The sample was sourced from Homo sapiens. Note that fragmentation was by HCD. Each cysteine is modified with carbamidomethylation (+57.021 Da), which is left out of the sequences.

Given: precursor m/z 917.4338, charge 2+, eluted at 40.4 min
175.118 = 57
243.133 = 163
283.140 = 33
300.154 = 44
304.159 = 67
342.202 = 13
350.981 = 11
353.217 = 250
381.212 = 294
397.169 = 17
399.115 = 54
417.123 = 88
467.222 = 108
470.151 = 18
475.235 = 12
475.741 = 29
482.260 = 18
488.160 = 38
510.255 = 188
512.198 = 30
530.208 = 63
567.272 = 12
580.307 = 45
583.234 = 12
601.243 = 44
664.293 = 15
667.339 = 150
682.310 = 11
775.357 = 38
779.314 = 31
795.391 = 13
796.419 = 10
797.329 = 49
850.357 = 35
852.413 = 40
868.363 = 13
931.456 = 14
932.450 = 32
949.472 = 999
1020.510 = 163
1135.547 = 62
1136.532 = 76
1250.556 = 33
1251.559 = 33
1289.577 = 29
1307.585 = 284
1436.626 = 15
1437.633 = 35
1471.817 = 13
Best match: QGVLEGDDAPGQSLYER
Est. probability: 99%
Also possible: none close
Formula: C77H120N22O30 | Error: -0.6 ppm | Organism: Homo sapiens
Identified fragments: 175.118 is y1+, 243.133 is int. LE, 283.140 is int. PGQ, 300.154 is int. LEG, 304.159 is y2+, 342.202 is int. VLE, 381.212 is b4-NH3+, 417.123 is int. EGDD, 467.222 is y3+, 475.235 is y8++, 510.255 is b5-NH3+, 567.272 is b6-NH3+, 580.307 is y4+, 667.339 is y5+, 682.310 is b7-NH3+, 775.357 is y14++, 795.391 is y6+, 797.329 is b8-NH3+, 852.413 is y7+, 868.363 is b9-NH3+, 931.456 is y8-H2O+, 932.450 is y8-NH3+, 949.472 is y8+, 1020.510 is y9+, 1135.547 is y10+, 1250.556 is y11+, 1251.559 is y11+ M+1, 1289.577 is y12-H2O+, 1307.585 is y12+, 1436.626 is y13+